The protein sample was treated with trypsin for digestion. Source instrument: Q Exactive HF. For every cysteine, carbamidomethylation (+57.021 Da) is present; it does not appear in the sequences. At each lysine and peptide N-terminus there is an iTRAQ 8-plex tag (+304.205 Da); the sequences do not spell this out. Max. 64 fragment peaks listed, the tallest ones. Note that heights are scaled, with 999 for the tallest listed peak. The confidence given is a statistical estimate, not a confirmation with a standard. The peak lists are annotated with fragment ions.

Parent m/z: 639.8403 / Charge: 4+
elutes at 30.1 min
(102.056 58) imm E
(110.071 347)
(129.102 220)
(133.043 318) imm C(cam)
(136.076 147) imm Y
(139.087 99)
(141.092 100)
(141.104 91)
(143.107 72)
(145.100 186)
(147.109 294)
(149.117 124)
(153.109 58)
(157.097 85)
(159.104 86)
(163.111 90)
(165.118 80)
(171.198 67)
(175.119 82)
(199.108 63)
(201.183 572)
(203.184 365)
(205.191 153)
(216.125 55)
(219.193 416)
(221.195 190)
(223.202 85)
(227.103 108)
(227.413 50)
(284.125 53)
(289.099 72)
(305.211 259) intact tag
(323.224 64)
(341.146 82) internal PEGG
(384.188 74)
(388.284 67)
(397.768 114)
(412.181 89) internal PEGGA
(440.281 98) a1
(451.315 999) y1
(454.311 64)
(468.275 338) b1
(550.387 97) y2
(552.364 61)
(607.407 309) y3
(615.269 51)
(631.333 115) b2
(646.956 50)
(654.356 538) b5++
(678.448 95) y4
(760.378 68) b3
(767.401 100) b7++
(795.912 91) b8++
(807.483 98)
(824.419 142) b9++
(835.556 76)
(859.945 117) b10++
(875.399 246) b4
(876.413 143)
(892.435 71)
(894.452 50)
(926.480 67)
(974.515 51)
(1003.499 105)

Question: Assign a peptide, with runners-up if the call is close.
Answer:
#1 YYEDKPEGGACAGVK (99%)

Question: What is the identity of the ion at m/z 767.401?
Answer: Identity of m/z 767.401: b7++ - the first 7 residues (YYEDKPE), charge 2+.